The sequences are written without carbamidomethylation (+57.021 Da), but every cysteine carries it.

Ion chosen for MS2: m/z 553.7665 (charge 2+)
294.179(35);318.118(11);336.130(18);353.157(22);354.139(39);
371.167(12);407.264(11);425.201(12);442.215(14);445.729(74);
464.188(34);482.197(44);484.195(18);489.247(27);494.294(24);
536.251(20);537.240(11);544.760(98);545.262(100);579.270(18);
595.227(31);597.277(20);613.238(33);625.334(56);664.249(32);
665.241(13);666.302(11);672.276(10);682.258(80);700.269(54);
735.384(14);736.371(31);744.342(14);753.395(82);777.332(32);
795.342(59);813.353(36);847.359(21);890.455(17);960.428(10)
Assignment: ESHQMSIFK
Match probability: 99%
Modified residues: none; Molecular formula: C48H75N13O15S; Precursor error: -3.8 ppm; Share of listed intensity explained: 81%; Bond coverage: 8 of 8; Taxon: Homo sapiens; Precursor neutral mass: 1105.518 Da
Assignments: 294.179 (y2), 336.130 (b3-H2O), 353.157 (int(SHQ)), 354.139 (b3), 407.264 (y3), 445.729 (y7 2+), 464.188 (b4-H2O), 482.197 (b4), 484.195 (int(SHQM)), 489.247 (y8 2+), 494.294 (y4), 544.760 (p-H2O 2+), 545.262 (p-H2O 2+ isotope), 595.227 (b5-H2O), 613.238 (b5), 625.334 (y5), 672.276 (a6), 682.258 (b6-H2O), 700.269 (b6), 735.384 (y6-H2O), 736.371 (y6-NH3), 753.395 (y6), 795.342 (b7-H2O), 813.353 (b7), 890.455 (y7), 960.428 (b8)

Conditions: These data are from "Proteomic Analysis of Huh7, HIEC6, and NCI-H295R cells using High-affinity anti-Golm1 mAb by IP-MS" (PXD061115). The sample was sourced from Homo sapiens. Sample details: strain: NCI-H295R; treatment: control IgG pull-down; extract: immunoprecipitation. Digestion protease: trypsin. The peptides were measured on Bruker Daltonics timsTOF series.